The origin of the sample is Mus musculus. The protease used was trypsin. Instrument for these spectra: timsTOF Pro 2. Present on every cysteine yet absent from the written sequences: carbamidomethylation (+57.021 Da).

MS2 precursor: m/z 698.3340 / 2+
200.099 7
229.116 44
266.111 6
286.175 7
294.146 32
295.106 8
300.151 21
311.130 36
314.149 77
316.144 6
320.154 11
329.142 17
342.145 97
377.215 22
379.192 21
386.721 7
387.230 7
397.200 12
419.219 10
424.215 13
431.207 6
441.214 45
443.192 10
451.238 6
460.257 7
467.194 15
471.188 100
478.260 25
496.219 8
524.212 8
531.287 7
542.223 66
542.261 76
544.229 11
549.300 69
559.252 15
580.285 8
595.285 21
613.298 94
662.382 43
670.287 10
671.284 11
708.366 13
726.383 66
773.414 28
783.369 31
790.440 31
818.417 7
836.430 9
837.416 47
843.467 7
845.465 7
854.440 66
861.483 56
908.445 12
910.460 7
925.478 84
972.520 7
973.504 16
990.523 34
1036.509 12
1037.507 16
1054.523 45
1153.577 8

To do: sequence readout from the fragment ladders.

Precursor at m/z 698.3340 and 2+, hence neutral mass 1394.653 Da.

y series, reading in from the C-terminus, initial value water plus a proton (19.018):
y2 294.146: +275.128 = a gap that may be F + Q, or K + M(+15.99) (this step gives no order)
y3 441.214: +147.068 = F
y4 542.261: +101.047 = T
y5 613.298: +71.037 = A
y6 726.383: +113.085 = L/I
y7 854.440: +128.057 = Q
y8 925.478: +71.038 = A
y9 1054.523: +129.045 = E
y10 1153.577: +99.054 = V
Whole peptide (MH+) minus the last y ion: 242.08 = a gap that may be N + Q (this step gives no order)

b series (read from the N-terminus; start 1.007, a proton):
b 342.145: +341.138 = a gap of unknown composition
b 471.188: +129.043 = E
b 542.223: +71.035 = A
b 670.287: +128.064 = Q
b 783.369: +113.082 = L/I

Result: {242.08}VEAQLATF{275.128}, incomplete where a mass is shown. L stands for leucine or isoleucine, which have the same mass.

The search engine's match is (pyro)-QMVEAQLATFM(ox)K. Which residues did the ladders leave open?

(pyro)-QM accounts for the 242.08 gap (calc. 242.073).
M(ox)K accounts for the 275.128 gap (calc. 275.130).
Calculated mass 1394.657 Da; observed 1394.653 Da.

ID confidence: very high, 99%
Interpreted peaks:
m/z 229.116: int. VE
m/z 286.175: int. LAT
m/z 294.146: y2
m/z 314.149: a3
m/z 329.142: int. EAQ
m/z 342.145: b3
m/z 377.215: y3-CH4SO
m/z 441.214: y3
m/z 443.192: a4
m/z 467.194: int. ATFM(ox)
m/z 471.188: b4
m/z 478.260: y4-CH4SO
m/z 524.212: b5-H2O
m/z 542.223: b5
m/z 542.261: y4
m/z 549.300: y5-CH4SO
m/z 595.285: y5-H2O
m/z 613.298: y5
m/z 662.382: y6-CH4SO
m/z 670.287: b6
m/z 708.366: y6-H2O
m/z 726.383: y6
m/z 783.369: b7
m/z 790.440: y7-CH4SO
m/z 836.430: y7-H2O
m/z 837.416: y7-NH3
m/z 854.440: y7
m/z 861.483: y8-CH4SO
m/z 908.445: y8-NH3
m/z 925.478: y8
m/z 990.523: y9-CH4SO
m/z 1036.509: y9-H2O
m/z 1054.523: y9
m/z 1153.577: y10